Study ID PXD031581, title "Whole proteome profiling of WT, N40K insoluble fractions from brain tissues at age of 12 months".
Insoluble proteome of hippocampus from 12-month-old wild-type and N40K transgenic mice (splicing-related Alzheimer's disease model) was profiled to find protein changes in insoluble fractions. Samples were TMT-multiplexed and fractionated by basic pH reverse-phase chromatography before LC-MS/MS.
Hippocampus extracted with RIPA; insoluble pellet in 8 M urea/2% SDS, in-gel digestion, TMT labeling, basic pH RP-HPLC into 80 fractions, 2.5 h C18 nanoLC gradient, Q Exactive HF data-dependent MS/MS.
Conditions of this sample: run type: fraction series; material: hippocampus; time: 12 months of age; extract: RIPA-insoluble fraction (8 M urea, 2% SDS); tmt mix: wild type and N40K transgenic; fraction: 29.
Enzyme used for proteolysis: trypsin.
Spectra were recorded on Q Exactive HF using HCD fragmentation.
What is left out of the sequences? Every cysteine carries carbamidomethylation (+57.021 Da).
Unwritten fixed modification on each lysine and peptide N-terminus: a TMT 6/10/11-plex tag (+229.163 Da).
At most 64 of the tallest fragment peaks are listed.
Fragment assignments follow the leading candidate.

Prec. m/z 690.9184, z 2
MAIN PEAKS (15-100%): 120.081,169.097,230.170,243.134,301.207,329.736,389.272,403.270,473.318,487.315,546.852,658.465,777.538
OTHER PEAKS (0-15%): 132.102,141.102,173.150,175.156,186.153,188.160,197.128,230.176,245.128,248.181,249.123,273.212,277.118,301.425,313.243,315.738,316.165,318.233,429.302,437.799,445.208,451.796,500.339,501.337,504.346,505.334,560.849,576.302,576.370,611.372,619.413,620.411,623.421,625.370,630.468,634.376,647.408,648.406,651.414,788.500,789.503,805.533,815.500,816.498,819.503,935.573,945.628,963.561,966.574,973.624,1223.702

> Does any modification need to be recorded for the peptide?
No.

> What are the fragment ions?
132.102	y1
576.302	y5
301.207	b1
658.465	b2
805.533	b3
451.796	b4++
973.624	b5
487.315	b5++
560.849	b6++
625.370	b7++
243.134	y2-H2O
788.500	b3-NH3
273.212	a1
630.468	a2
777.538	a3
945.628	a5
316.165	int FPA
445.208	int PAFE
120.081	Imm-F
230.170	tag ion

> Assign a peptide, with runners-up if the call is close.
AKFPAFEL
Certainty: secure
Competing matches: -

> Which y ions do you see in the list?
y1 and y5.